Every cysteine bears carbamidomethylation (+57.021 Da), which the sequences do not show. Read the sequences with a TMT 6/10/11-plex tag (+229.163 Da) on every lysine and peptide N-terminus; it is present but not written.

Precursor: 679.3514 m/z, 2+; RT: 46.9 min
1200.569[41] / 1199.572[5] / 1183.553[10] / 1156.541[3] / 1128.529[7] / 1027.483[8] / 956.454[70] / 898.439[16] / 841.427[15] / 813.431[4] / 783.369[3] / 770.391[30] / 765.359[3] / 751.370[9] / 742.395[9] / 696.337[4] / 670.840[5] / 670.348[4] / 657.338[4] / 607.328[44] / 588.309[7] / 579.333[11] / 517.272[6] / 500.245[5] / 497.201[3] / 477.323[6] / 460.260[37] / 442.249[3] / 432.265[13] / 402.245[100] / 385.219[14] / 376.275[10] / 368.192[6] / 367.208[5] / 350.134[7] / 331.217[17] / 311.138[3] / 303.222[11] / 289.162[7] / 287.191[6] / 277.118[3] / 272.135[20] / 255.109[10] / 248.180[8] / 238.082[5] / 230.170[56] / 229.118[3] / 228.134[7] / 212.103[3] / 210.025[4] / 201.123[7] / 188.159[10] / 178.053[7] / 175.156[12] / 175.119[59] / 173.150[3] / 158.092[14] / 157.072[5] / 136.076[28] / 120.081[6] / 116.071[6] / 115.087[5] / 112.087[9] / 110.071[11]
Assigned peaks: y1 at 175.12 | y2 at 289.16 | y3 at 402.25 | y4 at 517.27 | y5 at 588.31 | y6 at 751.37 | y7 at 898.44 | y8 at 1027.48 | b1 at 331.22 | b2 at 460.26 | b3 at 607.33 | b4 at 770.39 | b5 at 841.43 | b6 at 956.45 | y1-17 at 158.09 | y2-17 at 272.14 | y3-17 at 385.22 | y4-17 at 500.25 | b2-18 at 442.25 | a1 at 303.22 | a2 at 432.27 | a3 at 579.33 | a4 at 742.40 | a5 at 813.43 | prec-18^2 at 670.35 | prec-17^2 at 670.84 | int. DL-28 at 201.12 | int. LN at 228.13 | int. DL at 229.12 | int. EF at 277.12 | int. FY at 311.14 | int. YAD at 350.13 | int. FYAD at 497.20 | immonium R-17 at 112.09 | immonium F at 120.08 | immonium Y at 136.08 | whole tag at 230.17
Top candidate: TEFYADLNR
How sure: very strong, 99%
Modified residues: only the fixed ones; Elemental formula: C58[13C]4H93N14[15N]O19; Monoisotopic mass: 1356.6877 Da; Bonds covered: 8 of 8; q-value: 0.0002; Precursor neutral mass: 1356.688 Da; Residues whose order the peaks leave open: none

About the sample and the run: Digestion was done with trypsin.